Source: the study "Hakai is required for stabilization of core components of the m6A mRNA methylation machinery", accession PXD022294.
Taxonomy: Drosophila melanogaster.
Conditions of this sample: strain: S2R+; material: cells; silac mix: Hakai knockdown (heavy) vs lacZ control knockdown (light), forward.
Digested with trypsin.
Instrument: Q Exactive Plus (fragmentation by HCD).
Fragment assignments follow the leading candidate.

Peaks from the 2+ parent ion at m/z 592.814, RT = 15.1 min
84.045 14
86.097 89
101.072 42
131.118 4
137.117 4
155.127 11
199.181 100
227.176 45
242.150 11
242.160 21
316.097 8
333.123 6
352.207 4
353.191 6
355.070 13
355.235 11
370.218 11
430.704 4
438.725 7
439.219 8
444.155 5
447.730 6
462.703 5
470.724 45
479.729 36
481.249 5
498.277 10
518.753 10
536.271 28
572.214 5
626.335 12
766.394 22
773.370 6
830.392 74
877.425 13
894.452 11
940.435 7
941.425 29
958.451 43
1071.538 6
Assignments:
y1 +K[+8.0142]: 155.127
y2 +S: 242.160
y3 +Q: 370.218
y4 +Q: 498.277
y5 +Q: 626.335
y6 +M[+15.9949]: 773.370
y7 +G: 830.392
y8 +Q: 958.451
y8^2: 479.729
y9 +L: 1071.538
y9^2: 536.271
b2 +IL: 227.176
b3 +Q: 355.235
y1-H2O: 137.117
y3-H2O: 352.207
y3-NH3: 353.191
y4-NH3: 481.249
y7-CH4SO: 766.394
y8-CH4SO: 894.452
y8-H2O: 940.435
y8-NH3: 941.425
y8-CH4SO^2: 447.730
y8-H2O^2: 470.724
a2: 199.181
int LQ: 242.150
int QGM[+15.9949]: 333.123
imm(Q-NH3): 84.045
imm(L/I): 86.097
imm(Q): 101.072
Peptide candidates:
- ILQGM[+15.9949]QQQSK[+8.0142]	almost certain
Mods: oxidation on M5 and a heavy SILAC label on K10
Molecular formula: C42[13C]6H85N13[15N]2O17S
Taxon: Drosophila melanogaster
Observed mass: 1183.613 Da
Residues whose order the peaks leave open: none